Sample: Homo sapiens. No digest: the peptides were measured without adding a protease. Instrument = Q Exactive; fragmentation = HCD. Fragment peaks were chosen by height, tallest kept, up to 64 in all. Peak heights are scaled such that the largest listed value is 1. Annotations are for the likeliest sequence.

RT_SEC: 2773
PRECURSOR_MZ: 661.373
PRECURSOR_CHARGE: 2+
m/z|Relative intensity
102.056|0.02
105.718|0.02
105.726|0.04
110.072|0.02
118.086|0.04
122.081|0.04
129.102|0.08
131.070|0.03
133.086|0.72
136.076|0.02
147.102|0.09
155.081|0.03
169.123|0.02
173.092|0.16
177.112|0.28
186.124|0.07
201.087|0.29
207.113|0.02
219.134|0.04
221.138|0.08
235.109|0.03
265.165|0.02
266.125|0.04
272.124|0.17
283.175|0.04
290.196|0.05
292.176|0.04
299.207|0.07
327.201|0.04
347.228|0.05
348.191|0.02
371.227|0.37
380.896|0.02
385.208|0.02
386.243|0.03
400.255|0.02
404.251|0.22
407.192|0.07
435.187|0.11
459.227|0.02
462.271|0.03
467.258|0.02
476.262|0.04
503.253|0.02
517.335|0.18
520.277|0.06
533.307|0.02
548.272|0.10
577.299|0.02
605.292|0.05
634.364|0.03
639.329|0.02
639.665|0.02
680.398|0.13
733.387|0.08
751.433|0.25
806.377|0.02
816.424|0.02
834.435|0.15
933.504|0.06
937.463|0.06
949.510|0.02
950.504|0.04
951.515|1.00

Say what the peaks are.
  118.086 y1 +V
  219.134 y2 +T
  347.228 y3 +K
  404.251 y4 +G
  517.335 y5 +L
  680.398 y6 +Y
  751.433 y7 +A
  951.515 y9 +AE
  476.262 y9++
  371.227 b3 +KEI
  386.243 y4-H2O
  933.504 y9-H2O
  467.258 y9-H2O++
  173.092 AE-CO internal
  186.124 GK internal
  201.087 AE internal
  207.113 AY-CO internal
  235.109 AY internal
  272.124 AEA internal
  299.207 LGK internal
  348.191 AYL internal
  385.208 IAEA internal
  400.255 LGKT internal
  435.187 AEAY internal
  462.271 YLGK internal
  102.056 immonium E
  136.076 immonium Y

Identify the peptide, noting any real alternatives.
#1 KEIAEAYLGKTV: almost certain, 99%

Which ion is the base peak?
m/z 951.515: y9, the last 9 residues (AEAYLGKTV), charge 1+.

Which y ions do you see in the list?
y1, y2, y3, y4, y5, y6, y7 and y9.

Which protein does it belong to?
Heat shock cognate 71 kDa protein (HSPA8, P11142), residues 128 to 139.

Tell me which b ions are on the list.
b3.